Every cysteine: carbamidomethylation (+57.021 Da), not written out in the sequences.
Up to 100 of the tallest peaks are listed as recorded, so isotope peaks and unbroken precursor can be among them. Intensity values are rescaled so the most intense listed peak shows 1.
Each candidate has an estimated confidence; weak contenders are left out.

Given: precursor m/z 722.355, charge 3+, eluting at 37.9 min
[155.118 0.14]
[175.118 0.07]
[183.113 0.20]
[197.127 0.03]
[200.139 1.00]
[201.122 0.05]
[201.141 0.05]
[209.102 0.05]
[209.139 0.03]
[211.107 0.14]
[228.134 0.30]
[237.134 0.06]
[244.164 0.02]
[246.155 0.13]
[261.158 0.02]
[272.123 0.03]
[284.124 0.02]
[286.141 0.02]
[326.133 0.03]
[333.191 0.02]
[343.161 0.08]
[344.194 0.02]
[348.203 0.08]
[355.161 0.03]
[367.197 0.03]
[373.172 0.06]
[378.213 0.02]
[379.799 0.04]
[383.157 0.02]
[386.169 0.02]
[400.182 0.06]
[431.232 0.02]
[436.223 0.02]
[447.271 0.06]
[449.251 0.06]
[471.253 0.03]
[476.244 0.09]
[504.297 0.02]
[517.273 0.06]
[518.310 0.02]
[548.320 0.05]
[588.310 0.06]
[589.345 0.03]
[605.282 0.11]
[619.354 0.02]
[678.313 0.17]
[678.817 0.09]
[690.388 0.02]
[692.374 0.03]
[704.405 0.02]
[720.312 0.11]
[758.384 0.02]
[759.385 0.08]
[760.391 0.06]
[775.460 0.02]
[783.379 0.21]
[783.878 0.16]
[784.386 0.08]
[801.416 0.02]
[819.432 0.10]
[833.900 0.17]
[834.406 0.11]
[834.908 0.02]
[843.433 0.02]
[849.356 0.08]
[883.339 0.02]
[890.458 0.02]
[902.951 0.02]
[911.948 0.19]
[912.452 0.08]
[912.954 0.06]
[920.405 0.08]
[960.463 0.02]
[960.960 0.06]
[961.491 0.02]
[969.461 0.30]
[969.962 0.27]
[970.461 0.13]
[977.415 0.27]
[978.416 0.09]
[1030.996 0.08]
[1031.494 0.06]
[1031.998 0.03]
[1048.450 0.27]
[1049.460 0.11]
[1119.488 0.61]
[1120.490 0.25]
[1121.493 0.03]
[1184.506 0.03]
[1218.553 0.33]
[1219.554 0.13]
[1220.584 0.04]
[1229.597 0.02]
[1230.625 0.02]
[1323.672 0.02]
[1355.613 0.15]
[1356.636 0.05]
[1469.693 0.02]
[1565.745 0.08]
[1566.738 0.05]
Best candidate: NLDGVTPLHVAAGAEDETEAR (confidence 99%)
Modifications: none; Elemental formula: C90H145N27O35; Share of listed intensity explained: 81%; Cleavages seen: 16 of 20; Taxon: Toxoplasma gondii; Precursor neutral mass: 2164.043 Da; Order taken from the database: N1-L2, P7-L8, G13-A14, T18-E19
Identified fragments: 175.118: y1, 183.113: int VT-18, 200.139: a2, 201.122: int VT, 201.141: a2 isotope, 209.139: int HV-28, 211.107: b2-17, 228.134: b2, 237.134: int HV, 246.155: y2, 272.123: int DGV, 286.141: int LDG, 326.133: b3-17, 343.161: b3, 348.203: int PLH, 373.172: int DGVT, 383.157: b4-17, 400.182: b4, 447.271: int PLHV, 449.251: int TPLH, 476.244: y4, 518.310: int PLHVA, 589.345: int PLHVAA, 605.282: y5, 678.313: y13^2, 678.817: y13^2 isotope, 720.312: y6, 783.379: y15^2, 783.878: y15^2 isotope, 784.386: y15^2 2nd isotope, 833.900: y16^2, 834.406: y16^2 isotope, 834.908: y16^2 2nd isotope, 849.356: y7, 902.951: y18-18^2, 911.948: y18^2, 912.452: y18^2 isotope, 912.954: y18^2 2nd isotope, 969.461: y19^2, 969.962: y19^2 isotope, 970.461: y19^2 2nd isotope, 977.415: y9, 978.416: y9 isotope, 1048.450: y10, 1049.460: y10 isotope, 1119.488: y11, 1120.490: y11 isotope, 1121.493: y11 2nd isotope, 1218.553: y12, 1219.554: y12 isotope, 1355.613: y13, 1565.745: y15, 1566.738: y15 isotope

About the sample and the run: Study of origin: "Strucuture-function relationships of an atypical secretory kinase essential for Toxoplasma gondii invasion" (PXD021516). Source organism: Toxoplasma gondii GT1. The sample was digested using trypsin. The instrument was Q Exactive Plus.